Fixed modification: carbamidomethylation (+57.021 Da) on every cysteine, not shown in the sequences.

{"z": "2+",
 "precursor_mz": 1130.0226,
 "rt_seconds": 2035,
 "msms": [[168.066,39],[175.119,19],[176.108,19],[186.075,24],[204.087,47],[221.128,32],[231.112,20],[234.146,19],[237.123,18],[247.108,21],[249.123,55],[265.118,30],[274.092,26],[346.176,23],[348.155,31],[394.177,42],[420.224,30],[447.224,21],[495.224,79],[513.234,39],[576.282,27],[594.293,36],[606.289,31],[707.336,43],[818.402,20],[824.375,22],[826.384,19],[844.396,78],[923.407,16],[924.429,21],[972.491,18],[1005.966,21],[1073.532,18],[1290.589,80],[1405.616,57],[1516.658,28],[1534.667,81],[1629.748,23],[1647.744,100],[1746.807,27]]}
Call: FTYTVLEDGCTKHTGEWSK
Confidence in the match: 99%
Chemical formula: C100H147N25O33S | Calculated monoisotopic mass: 2258.0314 Da | Error: -0.3 ppm | Bonds covered: 14 of 18 | Protein: Collagen alpha-1(III) chain (COL3A1, P02461) | Location: 1408-1426 | Protein's organism: Homo sapiens | Neutral mass: 2258.031 Da
Peaks accounted for: y(2) 234.146; y(3) 420.224; y(5) 606.289; y(6) 707.336; y(7) 844.396; y(8) 972.491; y(9) 1073.532; y(11) 1290.589; y(12) 1405.616; y(13) 1534.667; y(14) 1647.744; y(14)^2 824.375; y(15) 1746.807; y(16)^2 924.429; y(17)^2 1005.966; b(2) 249.123; b(4) 513.234; y(7)-H2O 826.384; y(13)-H2O 1516.658; b(2)-H2O 231.112; b(3)-H2O 394.177; b(4)-H2O 495.224; b(5)-H2O 594.293; a(2) 221.128; internal-TY-CO 237.123; internal-TY-H2O 247.108; internal-TY 265.118

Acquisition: Biological source: Homo sapiens. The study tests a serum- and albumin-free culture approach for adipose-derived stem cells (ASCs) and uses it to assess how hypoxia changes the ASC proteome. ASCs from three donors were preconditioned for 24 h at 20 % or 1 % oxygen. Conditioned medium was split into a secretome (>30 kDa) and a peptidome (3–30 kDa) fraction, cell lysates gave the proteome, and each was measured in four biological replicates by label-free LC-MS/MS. Sample details: strain: primary adipose-derived stem cells; medium: StemPro E8 serum- and albumin-free medium; time: 24 h preconditioning; method: nanoUPLC C18 reversed phase, Q Exactive Plus, positive mode, label-free. Digestion protease: trypsin. Fragmentation = HCD.